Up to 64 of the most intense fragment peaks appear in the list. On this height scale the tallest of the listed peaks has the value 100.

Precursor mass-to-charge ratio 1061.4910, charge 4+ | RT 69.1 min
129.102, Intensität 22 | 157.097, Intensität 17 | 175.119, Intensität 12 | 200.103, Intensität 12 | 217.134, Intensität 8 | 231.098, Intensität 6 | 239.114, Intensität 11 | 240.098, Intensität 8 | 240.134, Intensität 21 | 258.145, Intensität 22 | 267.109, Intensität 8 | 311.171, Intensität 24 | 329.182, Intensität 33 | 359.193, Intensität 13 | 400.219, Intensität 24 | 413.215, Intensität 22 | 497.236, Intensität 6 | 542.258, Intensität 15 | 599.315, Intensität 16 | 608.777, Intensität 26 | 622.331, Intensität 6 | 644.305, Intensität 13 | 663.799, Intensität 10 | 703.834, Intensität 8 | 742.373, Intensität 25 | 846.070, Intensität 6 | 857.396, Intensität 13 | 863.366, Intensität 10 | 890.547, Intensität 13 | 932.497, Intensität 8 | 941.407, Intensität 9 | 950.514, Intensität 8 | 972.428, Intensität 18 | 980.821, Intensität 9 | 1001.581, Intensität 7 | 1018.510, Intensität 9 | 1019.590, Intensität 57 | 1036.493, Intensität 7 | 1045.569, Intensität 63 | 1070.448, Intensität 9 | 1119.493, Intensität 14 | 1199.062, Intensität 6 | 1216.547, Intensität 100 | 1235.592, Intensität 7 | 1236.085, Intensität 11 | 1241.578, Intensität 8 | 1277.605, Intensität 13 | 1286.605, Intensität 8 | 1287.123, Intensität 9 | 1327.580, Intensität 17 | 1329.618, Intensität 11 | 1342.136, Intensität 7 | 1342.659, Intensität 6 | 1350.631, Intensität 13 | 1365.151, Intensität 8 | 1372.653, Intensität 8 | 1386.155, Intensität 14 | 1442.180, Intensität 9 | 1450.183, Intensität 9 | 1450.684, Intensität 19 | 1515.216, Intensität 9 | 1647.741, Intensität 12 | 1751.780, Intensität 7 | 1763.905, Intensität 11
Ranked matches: {"[Carbamyl]-LTAAQALTHPFFEPFRDPEEETEAQQPFDDSLEHEK": 0.90}
PTMs: carbamylation on the N-terminus
Formula: C188H272N48O65
Calculated mass: 4241.9454 Da
Intensity explained: 58%
Bonds covered: 17 of 35
Protein match: Mitogen-activated protein kinase 13 (MAPK13, O15264)
Residues: 297-332
Residues whose order the peaks leave open: Q5-A6, L7-H9, P10-E21, T22-E23, S31-L32, H34-K36
Annotated peaks: [(1216.547, "y(10)"), (329.182, "b(3)"), (608.777, "y(10)^2"), (742.373, "y(6)"), (311.171, "b(3)-18"), (400.219, "b(4)"), (413.215, "y(3)"), (129.102, "a(1)"), (258.145, "b(2)"), (240.134, "b(2)-18"), (1450.684, "b(25)^2 isotope"), (972.428, "y(8)"), (157.097, "b(1)"), (1327.580, "y(11)-17"), (599.315, "b(6)"), (542.258, "y(4)"), (1119.493, "y(9)"), (1386.155, "b(24)^2"), (857.396, "y(7)"), (1350.631, "b(23)^2"), (200.103, "internal-AQ"), (239.114, "internal-TH"), (1236.085, "b(21)^2 isotope"), (663.799, "y(11)-18^2"), (1450.183, "b(25)^2"), (950.514, "b(9)"), (932.497, "b(9)-18"), (267.109, "internal-EH"), (1235.592, "b(21)^2"), (231.098, "internal-ET")]

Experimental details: The sample material stems from Homo sapiens. Sample details: clinical group: histologically normal; time: adult; material: CD4+ T cells; extract: basic reversed-phase peptide fractionation; method: basic reversed-phase fractionation, LTQ Orbitrap Elite; fraction: 18. Digestion protease: trypsin. Fragmentation: HCD.